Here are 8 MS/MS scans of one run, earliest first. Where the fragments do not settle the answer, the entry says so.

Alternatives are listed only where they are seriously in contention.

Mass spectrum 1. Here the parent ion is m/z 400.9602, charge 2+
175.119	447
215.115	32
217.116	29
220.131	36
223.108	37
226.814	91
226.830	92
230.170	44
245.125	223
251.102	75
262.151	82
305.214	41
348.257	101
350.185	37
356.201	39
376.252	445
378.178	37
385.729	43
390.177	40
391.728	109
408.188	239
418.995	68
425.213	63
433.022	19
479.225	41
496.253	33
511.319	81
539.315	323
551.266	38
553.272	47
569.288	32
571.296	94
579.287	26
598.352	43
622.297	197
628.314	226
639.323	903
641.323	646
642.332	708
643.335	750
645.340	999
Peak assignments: -
Best candidate: no confident match

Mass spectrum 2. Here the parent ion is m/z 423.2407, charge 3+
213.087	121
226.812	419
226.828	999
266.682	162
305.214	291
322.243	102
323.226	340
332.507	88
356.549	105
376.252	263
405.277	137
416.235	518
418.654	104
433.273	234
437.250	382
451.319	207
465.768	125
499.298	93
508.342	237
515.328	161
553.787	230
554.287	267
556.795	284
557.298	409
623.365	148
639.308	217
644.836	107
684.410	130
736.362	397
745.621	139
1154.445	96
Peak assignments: {"y3": 437.250, "y5": 639.308, "y6": 736.362, "b1": 376.252, "b2(2+)": 266.682, "b5(2+)": 416.235, "b6(2+)": 465.768, "b2-NH3": 515.328, "intact tag": 305.214}
Best candidate: [+304.2071]-ARPSDVYR 0.90
Monoisotopic mass: 1266.7005 Da
Taxon: Bdellovibrio bacteriovorus

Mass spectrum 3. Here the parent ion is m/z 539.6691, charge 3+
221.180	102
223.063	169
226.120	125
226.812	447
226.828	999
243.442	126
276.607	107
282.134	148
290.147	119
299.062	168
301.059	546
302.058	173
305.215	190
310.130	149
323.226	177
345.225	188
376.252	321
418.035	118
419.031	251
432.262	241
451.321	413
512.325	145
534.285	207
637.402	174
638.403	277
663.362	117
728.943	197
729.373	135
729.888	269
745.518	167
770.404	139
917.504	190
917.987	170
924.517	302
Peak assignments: -
Best candidate: unknown

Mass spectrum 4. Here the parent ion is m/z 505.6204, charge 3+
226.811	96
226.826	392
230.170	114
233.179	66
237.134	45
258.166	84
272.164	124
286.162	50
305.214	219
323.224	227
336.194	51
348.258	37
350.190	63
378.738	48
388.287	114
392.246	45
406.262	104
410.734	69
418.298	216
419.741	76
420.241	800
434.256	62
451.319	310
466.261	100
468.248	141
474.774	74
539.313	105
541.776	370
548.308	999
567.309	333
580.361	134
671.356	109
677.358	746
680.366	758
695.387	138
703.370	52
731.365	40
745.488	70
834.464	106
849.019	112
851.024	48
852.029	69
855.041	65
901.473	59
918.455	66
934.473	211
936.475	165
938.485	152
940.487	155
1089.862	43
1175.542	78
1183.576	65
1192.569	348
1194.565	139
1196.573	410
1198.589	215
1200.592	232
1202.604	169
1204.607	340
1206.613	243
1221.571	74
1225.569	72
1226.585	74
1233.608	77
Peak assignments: {"y1": 451.319, "y2": 580.361, "y3": 695.387, "y5(2+)": 474.774, "y6(2+)": 548.308, "b1": 420.241, "b2": 567.309, "b4(2+)": 410.734, "b5(2+)": 468.248, "y4-NH3": 834.464, "y5-NH3(2+)": 466.261, "b5-NH3": 918.455, "a1": 392.246, "a2": 539.313, "intact tag": 305.214}
Best candidate: [+304.2071]-DFPRDEK[+304.2071] 0.80; alternatively anything else 0.20

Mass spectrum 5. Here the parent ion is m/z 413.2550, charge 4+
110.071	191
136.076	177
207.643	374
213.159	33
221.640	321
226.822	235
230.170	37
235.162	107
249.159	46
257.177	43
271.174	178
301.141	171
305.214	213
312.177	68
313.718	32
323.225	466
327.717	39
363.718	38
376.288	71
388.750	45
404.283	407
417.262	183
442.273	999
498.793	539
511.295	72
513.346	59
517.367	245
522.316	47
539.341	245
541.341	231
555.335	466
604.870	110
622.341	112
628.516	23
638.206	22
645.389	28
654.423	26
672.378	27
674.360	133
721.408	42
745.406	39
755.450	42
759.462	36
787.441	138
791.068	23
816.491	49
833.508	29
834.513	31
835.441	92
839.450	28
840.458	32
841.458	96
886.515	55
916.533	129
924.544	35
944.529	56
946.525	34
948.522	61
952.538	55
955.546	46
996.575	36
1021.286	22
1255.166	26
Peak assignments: -
Best candidate: no confident match

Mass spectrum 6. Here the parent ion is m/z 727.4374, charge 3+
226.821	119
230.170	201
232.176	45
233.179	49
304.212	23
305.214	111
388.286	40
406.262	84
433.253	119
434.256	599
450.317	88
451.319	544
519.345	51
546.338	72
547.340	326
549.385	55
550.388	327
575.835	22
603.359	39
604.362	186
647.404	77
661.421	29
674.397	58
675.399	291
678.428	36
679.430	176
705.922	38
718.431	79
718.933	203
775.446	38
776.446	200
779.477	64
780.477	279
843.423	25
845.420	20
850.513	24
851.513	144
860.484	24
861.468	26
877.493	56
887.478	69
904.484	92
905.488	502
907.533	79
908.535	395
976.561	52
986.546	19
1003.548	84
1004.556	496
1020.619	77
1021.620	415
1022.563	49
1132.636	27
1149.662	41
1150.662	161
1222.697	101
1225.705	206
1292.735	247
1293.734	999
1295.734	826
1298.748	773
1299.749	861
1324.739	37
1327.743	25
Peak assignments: -
Best candidate: unassigned
Several fragments fit a peptide of similar m/z: [+304.2071]-ELGATEVK[+304.2071] [z=2] - y1 451.319, b2 547.340, y2 550.388, b3 604.362, b4 675.399, y3 679.430, b5 776.446, y4 780.477, y5 851.513, b6 905.488, y6 908.535, b7 1004.556, y7 1021.620

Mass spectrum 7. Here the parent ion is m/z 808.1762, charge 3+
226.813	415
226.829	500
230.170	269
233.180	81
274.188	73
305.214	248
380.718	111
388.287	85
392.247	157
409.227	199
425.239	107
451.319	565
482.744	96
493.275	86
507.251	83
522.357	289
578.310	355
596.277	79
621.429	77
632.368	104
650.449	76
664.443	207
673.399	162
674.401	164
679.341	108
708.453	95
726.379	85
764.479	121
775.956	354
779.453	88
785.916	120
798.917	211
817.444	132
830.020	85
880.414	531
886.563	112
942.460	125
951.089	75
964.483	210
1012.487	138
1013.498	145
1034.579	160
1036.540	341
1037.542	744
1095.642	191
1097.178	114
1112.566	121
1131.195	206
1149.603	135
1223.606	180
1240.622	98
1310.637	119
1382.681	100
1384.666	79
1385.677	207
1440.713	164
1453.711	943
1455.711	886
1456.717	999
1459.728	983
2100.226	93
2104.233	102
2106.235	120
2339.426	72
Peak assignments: {"y1": 451.319, "y2": 522.357, "y4": 764.479, "y7": 1095.642, "b4(2+)": 664.443, "b7(2+)": 830.020, "b8(2+)": 886.563, "b9(2+)": 951.089, "intact tag": 305.214}
Best candidate: [+304.2071]-K[+304.2071]TGK[+304.2071]PSFIEAK[+304.2071] 0.80; alternatively anything else 0.20
Another precursor seems to contribute: [+304.2071]-SADFSEAVQTVR [z=2] - y2 274.188, b3 578.310, y6 673.399, b7 1012.487, y9 1036.540

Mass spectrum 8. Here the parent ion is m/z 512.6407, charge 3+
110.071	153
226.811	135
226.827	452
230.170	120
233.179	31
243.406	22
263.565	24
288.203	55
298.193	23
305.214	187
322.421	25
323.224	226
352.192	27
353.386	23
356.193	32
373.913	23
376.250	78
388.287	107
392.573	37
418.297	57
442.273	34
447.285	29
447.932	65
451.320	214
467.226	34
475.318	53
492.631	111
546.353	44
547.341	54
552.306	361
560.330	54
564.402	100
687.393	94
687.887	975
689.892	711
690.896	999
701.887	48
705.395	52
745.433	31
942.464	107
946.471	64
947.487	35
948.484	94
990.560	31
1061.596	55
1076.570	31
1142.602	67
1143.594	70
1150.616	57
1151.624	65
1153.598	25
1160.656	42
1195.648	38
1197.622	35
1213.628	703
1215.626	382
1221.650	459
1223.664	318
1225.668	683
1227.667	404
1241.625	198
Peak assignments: -
Best candidate: unassigned

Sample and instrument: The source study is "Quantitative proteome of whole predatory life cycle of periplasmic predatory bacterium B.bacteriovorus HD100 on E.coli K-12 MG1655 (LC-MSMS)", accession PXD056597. Sampled organism(s): Bdellovibrio bacteriovorus HD100. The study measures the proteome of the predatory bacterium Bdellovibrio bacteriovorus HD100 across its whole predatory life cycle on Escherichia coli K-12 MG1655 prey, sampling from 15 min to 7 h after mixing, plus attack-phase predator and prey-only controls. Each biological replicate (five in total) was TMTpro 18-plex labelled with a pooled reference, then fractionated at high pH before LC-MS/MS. Proteins were cut into peptides with trypsin. Instrument of acquisition: Orbitrap Fusion Lumos.